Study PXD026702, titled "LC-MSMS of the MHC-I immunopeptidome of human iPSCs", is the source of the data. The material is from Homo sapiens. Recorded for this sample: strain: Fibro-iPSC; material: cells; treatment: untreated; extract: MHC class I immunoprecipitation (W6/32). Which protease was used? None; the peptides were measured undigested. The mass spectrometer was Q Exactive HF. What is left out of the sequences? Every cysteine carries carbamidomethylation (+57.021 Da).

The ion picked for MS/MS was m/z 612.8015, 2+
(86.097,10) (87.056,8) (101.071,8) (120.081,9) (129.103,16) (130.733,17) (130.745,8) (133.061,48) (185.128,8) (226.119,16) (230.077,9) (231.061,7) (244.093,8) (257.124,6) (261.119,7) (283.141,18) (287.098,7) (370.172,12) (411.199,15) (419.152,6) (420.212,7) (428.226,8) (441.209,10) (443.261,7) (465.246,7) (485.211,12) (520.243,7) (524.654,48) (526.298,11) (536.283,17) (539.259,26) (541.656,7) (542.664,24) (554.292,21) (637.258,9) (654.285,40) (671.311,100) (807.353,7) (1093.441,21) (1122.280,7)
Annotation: 133.061 is y1 +N, 261.119 is y2 +Q, 671.311 is y6, 185.128 is b2 +IA, 554.292 is b6, 244.093 is y2-NH3, 654.285 is y6-NH3, 536.283 is b6-H2O, 526.298 is a6, 226.119 is internal-PQ, 257.124 is internal-QQ, 283.141 is internal-GPQ, 370.172 is internal-SGPQ, 411.199 is internal-QPGQ, 539.259 is internal-PGQQQ, 86.097 is imm L/I, 87.056 is imm N, 101.071 is imm Q
Proposed peptides:
- IASGPQPGQQQN 0.90
Mass error: -0.8 ppm
Cleavages seen: 4 of 11
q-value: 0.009
Taxon: Homo sapiens
Measured neutral mass: 1223.588 Da
Residues the ladder does not order: I1-A2, S3-Q6, P7-Q10